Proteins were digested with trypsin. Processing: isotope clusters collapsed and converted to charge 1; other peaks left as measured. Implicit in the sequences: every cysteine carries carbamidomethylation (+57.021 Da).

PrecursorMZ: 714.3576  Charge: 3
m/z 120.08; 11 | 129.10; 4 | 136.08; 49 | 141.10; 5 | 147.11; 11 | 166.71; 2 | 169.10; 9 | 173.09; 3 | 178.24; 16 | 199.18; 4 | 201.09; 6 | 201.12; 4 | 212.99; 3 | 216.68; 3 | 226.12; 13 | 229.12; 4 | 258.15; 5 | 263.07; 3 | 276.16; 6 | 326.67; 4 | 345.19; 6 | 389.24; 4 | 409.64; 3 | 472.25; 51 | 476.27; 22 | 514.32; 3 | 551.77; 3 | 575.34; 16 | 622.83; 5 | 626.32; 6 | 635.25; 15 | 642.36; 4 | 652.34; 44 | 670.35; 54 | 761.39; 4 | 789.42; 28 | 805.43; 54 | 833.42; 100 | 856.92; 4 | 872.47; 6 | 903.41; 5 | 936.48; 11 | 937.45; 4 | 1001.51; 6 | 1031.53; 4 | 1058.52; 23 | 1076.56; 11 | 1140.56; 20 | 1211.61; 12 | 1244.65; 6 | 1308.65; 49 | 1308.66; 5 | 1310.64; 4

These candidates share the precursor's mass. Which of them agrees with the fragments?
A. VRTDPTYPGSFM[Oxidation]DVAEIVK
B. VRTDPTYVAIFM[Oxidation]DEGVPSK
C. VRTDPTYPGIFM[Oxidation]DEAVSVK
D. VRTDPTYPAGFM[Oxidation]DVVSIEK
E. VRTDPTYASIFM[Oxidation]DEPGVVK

Which one? D, VRTDPTYPAGFM[Oxidation]DVVSIEK. Counting the matched b and y ions gives 6 for A, 5 for B, 6 for C, 15 for D and 6 for E.

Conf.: secure, 99%
Peaks accounted for: 833.42 b7, 670.35 b6, 805.43 a7, 472.25 b4, 136.08 imm Y, 1308.65 y12, 652.34 b6-H2O, 789.42 y7, 1058.52 b10, 476.27 y4, 1140.56 y10, 575.34 y5, 635.25 int(PAGFM[Oxidation]D), 226.12 int(PAG), 1211.61 y11, 147.11 y1, 936.48 y8, 120.08 b2-NH3++, 169.10 int(PA), 1244.65 y12-CH4SO, 276.16 y2, 872.47 y8-CH4SO, 1001.51 b9, 258.15 y2-H2O, 141.10 int(PA-CO), 129.10 y1-H2O, 201.12 int(SI), 389.24 y3, 326.67 b6-H2O++, 642.36 a6, 263.07 int(M[Oxidation]D)